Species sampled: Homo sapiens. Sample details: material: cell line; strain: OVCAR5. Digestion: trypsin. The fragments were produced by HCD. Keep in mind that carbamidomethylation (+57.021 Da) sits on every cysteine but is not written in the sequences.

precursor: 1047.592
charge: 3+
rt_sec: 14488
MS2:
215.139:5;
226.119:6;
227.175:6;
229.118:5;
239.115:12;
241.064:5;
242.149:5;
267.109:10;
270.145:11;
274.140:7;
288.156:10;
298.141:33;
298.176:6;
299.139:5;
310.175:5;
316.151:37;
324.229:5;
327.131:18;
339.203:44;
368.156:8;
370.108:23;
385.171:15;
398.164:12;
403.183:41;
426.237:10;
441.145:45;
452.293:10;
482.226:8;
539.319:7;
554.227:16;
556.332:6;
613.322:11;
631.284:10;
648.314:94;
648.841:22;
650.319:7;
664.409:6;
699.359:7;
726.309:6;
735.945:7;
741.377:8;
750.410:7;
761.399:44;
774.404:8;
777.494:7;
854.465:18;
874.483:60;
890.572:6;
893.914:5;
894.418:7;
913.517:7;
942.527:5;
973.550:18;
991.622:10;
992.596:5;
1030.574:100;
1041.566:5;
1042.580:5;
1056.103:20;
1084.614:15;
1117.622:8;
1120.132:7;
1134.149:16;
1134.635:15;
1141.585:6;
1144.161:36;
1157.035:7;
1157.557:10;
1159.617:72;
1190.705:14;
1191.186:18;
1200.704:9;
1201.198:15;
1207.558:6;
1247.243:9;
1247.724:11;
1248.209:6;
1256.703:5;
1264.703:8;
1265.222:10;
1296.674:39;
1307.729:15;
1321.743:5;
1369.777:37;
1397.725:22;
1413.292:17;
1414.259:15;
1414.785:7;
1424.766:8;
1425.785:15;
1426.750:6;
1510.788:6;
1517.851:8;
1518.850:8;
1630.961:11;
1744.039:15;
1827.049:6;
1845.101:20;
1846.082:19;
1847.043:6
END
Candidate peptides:
#1 (+42.01)-SSVSPIQIPSRLPLLLTHEGVLLPGSTMR (high)
Chemical formula: C140H238N38O41S; Explained intensity: 70%; Order not fixed by the main ion series: S1-V3, P5-I6, P9-L12, P13-L14, P24-R29
Identified fragments: 648.314 (y6), 761.399 (y7 +L), 874.483 (y8 +L), 973.550 (y9 +V), 1030.574 (y10 +G), 1159.617 (y11 +E), 1296.674 (y12 +H), 648.841 (y12²⁺), 1397.725 (y13 +T), 699.359 (y13²⁺), 1510.788 (y14 +L), 1144.161 (y21²⁺), 1200.704 (y22²⁺ +I), 1264.703 (y23²⁺ +Q), 1369.777 (y25²⁺ +PI), 1413.292 (y26²⁺ +S), 316.151 (b3 +(+42.01)-SSV), 403.183 (b4 +S), 613.322 (b6 +PI), 741.377 (b7 +Q), 854.465 (b8 +I), 1307.729 (b12), 1517.851 (b14 +PL), 1630.961 (b15 +L), 1744.039 (b16 +L), 1845.101 (b17 +T), 1056.103 (b19²⁺ +HE), 1084.614 (b20²⁺ +G), 1134.149 (b21²⁺ +V), 1190.705 (b22²⁺ +L), 1247.243 (b23²⁺ +L), 631.284 (y6-NH3), 1141.585 (y11-H2O), 298.141 (b3-H2O), 385.171 (b4-H2O), 482.226 (b5-H2O), 1827.049 (b17-H2O), 288.156 (a3), 1041.566 (p-H2O³⁺), 215.139 (int. LT), 227.175 (int. LL), 239.115 (int. TH), 242.149 (int. IQ), 267.109 (int. HE), 274.140 (int. SVS), 298.176 (int. SPI), 324.229 (int. LPL), 339.203 (int. PIQ), 368.156 (int. THE), 426.237 (int. SPIQ), 1201.198 (y22²⁺+i), 1518.850 (b14+i)